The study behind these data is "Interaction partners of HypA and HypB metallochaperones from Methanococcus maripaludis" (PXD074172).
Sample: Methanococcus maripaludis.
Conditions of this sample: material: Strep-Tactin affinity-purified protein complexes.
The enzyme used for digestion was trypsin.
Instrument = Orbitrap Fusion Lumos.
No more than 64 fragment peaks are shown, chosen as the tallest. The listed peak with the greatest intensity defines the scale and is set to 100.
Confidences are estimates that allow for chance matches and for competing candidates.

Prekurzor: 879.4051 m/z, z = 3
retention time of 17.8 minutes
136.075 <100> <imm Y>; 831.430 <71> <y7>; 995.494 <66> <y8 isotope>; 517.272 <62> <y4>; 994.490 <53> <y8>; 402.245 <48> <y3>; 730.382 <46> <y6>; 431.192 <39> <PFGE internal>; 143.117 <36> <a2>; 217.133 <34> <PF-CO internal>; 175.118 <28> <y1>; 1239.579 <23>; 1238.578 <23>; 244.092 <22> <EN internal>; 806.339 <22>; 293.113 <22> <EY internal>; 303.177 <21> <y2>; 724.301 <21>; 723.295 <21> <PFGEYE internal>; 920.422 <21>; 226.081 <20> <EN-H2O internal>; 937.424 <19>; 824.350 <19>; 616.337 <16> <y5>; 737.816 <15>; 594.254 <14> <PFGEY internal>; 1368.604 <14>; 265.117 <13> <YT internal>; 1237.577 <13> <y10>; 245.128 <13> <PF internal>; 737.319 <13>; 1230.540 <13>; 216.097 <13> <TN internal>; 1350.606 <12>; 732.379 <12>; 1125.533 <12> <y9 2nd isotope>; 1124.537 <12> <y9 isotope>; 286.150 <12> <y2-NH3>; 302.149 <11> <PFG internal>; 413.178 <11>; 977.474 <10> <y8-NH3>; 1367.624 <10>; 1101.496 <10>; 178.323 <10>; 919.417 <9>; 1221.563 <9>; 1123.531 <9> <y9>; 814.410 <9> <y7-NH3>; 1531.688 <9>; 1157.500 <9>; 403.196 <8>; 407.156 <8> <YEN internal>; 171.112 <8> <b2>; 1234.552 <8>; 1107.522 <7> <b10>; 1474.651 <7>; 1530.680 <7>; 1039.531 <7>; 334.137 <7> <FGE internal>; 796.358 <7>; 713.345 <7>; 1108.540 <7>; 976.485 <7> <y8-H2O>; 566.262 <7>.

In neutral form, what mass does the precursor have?
2635.193 Da, i.e. (m/z − 1.00728) × 3.

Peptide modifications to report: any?
Negative.

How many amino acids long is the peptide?
Residue count: 22.

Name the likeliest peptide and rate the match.
AVPFGEYETLYENEYTNVDVQR
Posterior probability: 99%

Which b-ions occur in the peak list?
b2 and b10.

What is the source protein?
Uncharacterized solute-binding protein MMP1652 (MMP1652, P61618), residues 35 to 56.

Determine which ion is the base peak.
mz=136.075; ion=imm Y; description=the immonium ion of tyrosine

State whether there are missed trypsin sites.
No missed sites.